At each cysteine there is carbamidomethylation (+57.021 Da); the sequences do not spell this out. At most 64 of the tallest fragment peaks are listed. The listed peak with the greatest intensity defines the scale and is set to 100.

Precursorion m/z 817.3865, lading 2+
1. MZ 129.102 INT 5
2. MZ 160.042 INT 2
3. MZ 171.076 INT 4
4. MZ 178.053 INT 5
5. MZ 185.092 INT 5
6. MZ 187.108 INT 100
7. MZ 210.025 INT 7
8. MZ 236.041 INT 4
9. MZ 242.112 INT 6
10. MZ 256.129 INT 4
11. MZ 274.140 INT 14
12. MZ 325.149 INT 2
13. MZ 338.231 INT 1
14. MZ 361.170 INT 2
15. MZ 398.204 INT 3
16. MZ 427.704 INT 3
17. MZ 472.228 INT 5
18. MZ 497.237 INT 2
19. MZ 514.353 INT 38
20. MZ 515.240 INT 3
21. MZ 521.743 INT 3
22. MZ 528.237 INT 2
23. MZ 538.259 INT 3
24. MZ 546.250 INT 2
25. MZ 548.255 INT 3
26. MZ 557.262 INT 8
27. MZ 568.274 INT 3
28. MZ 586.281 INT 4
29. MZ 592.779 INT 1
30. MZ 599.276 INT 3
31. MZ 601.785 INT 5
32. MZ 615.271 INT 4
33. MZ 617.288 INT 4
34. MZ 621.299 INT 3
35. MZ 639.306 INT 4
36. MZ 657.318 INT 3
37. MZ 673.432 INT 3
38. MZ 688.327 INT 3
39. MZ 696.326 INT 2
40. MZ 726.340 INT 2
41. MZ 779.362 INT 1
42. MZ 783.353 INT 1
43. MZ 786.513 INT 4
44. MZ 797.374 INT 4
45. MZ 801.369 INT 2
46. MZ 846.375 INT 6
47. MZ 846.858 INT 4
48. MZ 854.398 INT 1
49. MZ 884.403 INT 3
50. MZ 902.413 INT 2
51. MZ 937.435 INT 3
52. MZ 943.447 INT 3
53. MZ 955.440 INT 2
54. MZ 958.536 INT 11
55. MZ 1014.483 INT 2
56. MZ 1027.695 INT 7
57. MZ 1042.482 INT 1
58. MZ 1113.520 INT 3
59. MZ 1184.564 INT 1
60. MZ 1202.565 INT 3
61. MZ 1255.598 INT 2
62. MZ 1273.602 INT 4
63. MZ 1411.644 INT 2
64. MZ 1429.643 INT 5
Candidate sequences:
1. STAPSAAASASASAAASSPA [90%]
Modified residues: none | Molecular formula: C65H108N20O29 | Precursor error: -0.4 ppm | Bonds covered: 8 of 19 | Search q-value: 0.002 | Protein match: Transcription intermediary factor 1-beta (TRIM28, Q13263) | Protein positions: 33-52 | Organism: Homo sapiens | Measured neutral mass: 1632.758 Da
Fragment assignments:
* 171.08 = b2-H2O
* 185.09 = PS internal
* 187.11 = y2
* 242.11 = b3-H2O
* 256.13 = y3-H2O
* 274.14 = y3
* 361.17 = y4
* 398.20 = PSAAA internal
* 497.24 = b6-H2O
* 515.24 = b6
* 568.27 = b7-H2O
* 586.28 = b7
* 639.31 = b8-H2O
* 657.32 = b8
* 726.34 = b9-H2O
* 797.37 = b10-H2O
* 801.37 = y10-H2O
* 884.40 = b11-H2O
* 902.41 = b11
* 955.44 = b12-H2O
* 1042.48 = b13-H2O
* 1113.52 = b14-H2O
* 1184.56 = b15-H2O
* 1202.57 = b15
* 1255.60 = b16-H2O
* 1273.60 = b16
* 1429.64 = b18-H2O

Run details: The sample was prepared from Homo sapiens. Recorded for this sample: strain: HEK293T; material: cells; genotype: FLAG-KAP1 overexpression. Proteins were subjected to digestion with trypsin. Recorded with HCD fragmentation (instrument: Q Exactive).